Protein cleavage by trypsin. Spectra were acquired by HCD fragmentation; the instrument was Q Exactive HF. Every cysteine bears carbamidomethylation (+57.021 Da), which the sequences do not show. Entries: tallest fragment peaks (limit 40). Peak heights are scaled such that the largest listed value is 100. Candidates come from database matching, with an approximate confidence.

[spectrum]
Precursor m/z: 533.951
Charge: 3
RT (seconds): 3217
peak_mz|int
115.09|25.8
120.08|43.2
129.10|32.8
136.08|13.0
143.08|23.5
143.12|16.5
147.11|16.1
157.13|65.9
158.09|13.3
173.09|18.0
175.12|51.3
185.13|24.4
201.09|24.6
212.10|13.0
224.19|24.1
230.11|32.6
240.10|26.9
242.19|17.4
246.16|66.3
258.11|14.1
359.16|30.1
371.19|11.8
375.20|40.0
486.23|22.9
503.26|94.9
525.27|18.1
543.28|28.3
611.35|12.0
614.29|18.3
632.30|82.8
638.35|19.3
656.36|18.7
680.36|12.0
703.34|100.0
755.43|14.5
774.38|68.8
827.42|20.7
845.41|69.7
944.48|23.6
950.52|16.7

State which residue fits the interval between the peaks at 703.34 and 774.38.
The spacing of 71.04 matches alanine (A), whose residue mass is 71.04.

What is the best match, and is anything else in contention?
ALTQELVAAAEQEAR, 0.99

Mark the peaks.
175.12 [y(1)] | 246.16 [y(2)] | 375.20 [y(3)] | 503.26 [y(4)] | 632.30 [y(5)] | 703.34 [y(6)] | 774.38 [y(7)] | 845.41 [y(8)] | 944.48 [y(9)] | 185.13 [b(2)] | 543.28 [b(5)] | 656.36 [b(6)] | 755.43 [b(7)] | 158.09 [y(1)-17] | 486.23 [y(4)-17] | 614.29 [y(5)-18] | 525.27 [b(5)-18] | 638.35 [b(6)-18] | 950.52 [b(10)-18] | 157.13 [a(2)] | 115.09 [internal AA-28] | 143.08 [internal AA] | 173.09 [internal AE-28] | 201.09 [internal AE] | 212.10 [internal TQ-18] | 230.11 [internal TQ] | 240.10 [internal QE-18] | 258.11 [internal QE] | 359.16 [internal TQE] | 371.19 [internal QEL]

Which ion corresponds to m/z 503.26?
For m/z 503.26, the assignment is y(4): the last 4 residues (QEAR), charge 1+.

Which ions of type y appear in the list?
y1, y2, y3, y4, y5, y6, y7, y8 and y9.

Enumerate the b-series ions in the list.
b2, b5, b6 and b7.

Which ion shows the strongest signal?
m/z 703.34 represents y(6), namely the last 6 residues (AEQEAR), charge 1+.